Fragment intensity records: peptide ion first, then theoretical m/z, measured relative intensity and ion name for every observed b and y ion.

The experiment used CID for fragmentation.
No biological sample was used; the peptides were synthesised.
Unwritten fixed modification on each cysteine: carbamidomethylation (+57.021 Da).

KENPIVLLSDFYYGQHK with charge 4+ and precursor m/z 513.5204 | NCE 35
147.11 = 1 = y_1+
157.09 = 1 = y_4+++
211.44 = 1 = y_5+++
235.12 = 1 = b_4++
235.13 = 1 = y_4++
258.14 = 2 = b_2+
284.17 = 1 = y_2+
291.67 = 20 = b_5++
341.20 = 11 = b_6++
353.16 = 1 = y_8+++
372.19 = 4 = b_3+
382.17 = 2 = y_9+++
397.74 = 6 = b_7++
398.19 = 3 = y_6++
412.23 = 1 = y_3+
454.28 = 4 = b_8++
469.24 = 16 = b_4+
469.25 = 16 = y_4+
471.73 = 2 = y_7++
490.59 = 16 = y_12+++
528.28 = 1 = y_13+++
529.24 = 2 = y_8++
555.31 = 1 = b_10++
572.76 = 10 = y_9++
582.32 = 13 = b_5+
598.65 = 1 = y_15+++
629.30 = 22 = y_10++
632.32 = 1 = y_5+
641.66 = 1 = y_16+++
681.39 = 8 = b_6+
685.84 = 39 = y_11++
710.38 = 1 = b_12++
735.37 = 100 = y_12++
794.48 = 3 = b_7+
795.38 = 1 = y_6+
840.44 = 1 = y_14++
884.45 = 1 = b_15++
897.46 = 1 = y_15++
907.56 = 1 = b_8+
942.45 = 1 = y_7+
1109.62 = 1 = b_10+
1144.51 = 1 = y_9+

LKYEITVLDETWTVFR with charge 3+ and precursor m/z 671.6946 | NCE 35
203.13 = 1 = b_3++
211.13 = 1 = y_3++
242.19 = 9 = b_2+
322.19 = 38 = y_2+
324.19 = 3 = b_5++
354.70 = 10 = y_5++
374.72 = 2 = b_6++
405.22 = 12 = y_6++
405.25 = 12 = b_3+
421.26 = 43 = y_3+
424.25 = 8 = b_7++
480.79 = 10 = b_8++
522.30 = 100 = y_4+
527.25 = 19 = y_8++
534.29 = 8 = b_4+
538.31 = 25 = b_9++
583.80 = 19 = y_9++
602.83 = 16 = b_10++
633.33 = 13 = y_10++
647.38 = 38 = b_5+
653.35 = 69 = b_11++
683.85 = 3 = y_11++
708.38 = 84 = y_5+
740.40 = 8 = y_12++
746.39 = 24 = b_12++
748.42 = 12 = b_6+
796.91 = 14 = b_13++
804.92 = 4 = y_13++
809.43 = 32 = y_6+
846.45 = 20 = b_14++
847.49 = 48 = b_7+
886.45 = 23 = y_14++
919.98 = 5 = b_15++
938.47 = 12 = y_7+
960.58 = 16 = b_8+
1053.50 = 21 = y_8+
1075.60 = 8 = b_9+
1166.58 = 8 = y_9+
1204.65 = 7 = b_10+
1265.65 = 1 = y_10+
1305.69 = 5 = b_11+
1366.70 = 1 = y_11+
1479.78 = 1 = y_12+

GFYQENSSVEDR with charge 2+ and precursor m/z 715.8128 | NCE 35
205.10 = 1 = b_2+
290.15 = 13 = y_2+
346.66 = 1 = y_6++
368.16 = 10 = b_3+
403.69 = 1 = y_7++
419.19 = 47 = y_3+
468.21 = 1 = y_8++
496.22 = 8 = b_4+
518.26 = 20 = y_4+
532.24 = 8 = y_9++
605.29 = 48 = y_5+
613.77 = 100 = y_10++
625.26 = 22 = b_5+
687.30 = 5 = y_11++
692.32 = 33 = y_6+
739.30 = 10 = b_6+
806.36 = 51 = y_7+
826.34 = 11 = b_7+
913.37 = 5 = b_8+
935.41 = 59 = y_8+
1012.44 = 18 = b_9+
1063.47 = 30 = y_9+
1141.48 = 11 = b_10+
1226.53 = 5 = y_10+
1256.51 = 6 = b_11+

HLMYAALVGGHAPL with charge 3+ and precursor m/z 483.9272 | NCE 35
219.13 = 1 = y_4++
229.15 = 8 = y_2+
251.15 = 1 = b_2+
273.13 = 1 = b_4++
276.15 = 1 = y_6++
300.19 = 4 = y_3+
325.68 = 15 = y_7++
344.17 = 4 = b_6++
382.19 = 11 = b_3+
382.23 = 11 = y_8++
400.71 = 37 = b_7++
417.75 = 3 = y_9++
437.25 = 2 = y_4+
450.24 = 100 = b_8++
453.26 = 11 = y_10++
478.75 = 1 = b_9++
494.27 = 9 = y_5+
507.27 = 1 = b_10++
545.25 = 1 = b_4+
551.29 = 59 = y_6+
575.79 = 6 = b_11++
600.32 = 3 = y_12++
611.31 = 28 = b_12++
616.29 = 4 = b_5+
650.36 = 19 = y_7+
659.84 = 22 = b_13++
687.33 = 19 = b_6+
763.45 = 1 = y_8+
800.41 = 25 = b_7+
834.48 = 2 = y_9+
899.48 = 1 = b_8+
905.52 = 1 = y_10+
1221.62 = 1 = b_12+